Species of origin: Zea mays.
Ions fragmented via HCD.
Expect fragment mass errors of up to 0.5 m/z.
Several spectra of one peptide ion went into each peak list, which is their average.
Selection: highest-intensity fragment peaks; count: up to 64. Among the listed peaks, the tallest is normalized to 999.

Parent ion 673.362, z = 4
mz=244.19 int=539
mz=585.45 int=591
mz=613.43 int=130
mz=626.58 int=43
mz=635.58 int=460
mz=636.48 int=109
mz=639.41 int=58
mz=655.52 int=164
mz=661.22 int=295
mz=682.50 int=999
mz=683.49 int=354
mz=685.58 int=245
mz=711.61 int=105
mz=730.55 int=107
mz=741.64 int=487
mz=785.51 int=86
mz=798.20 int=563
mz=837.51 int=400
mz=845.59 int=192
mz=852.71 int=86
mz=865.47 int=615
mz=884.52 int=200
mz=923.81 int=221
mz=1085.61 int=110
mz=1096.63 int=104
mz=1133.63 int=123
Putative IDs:
- RMLETSFPGIHVILHNYPPPFPK 90%
Formula: C128H192N32O30S; Cleavages seen: 8 of 22
What each peak is: y2 (244.19), y5 (585.45), b5-18 (613.43), b11-18^2+ (626.58), b11^2+ (635.58), y6 (682.50), y6 M+1 (683.49), y12^2+ (711.61), b13^2+ (741.64), b14^2+ (798.20), a7 (837.51), y7 (845.59), b7 (865.47), b16^2+ (923.81), y9 (1096.63)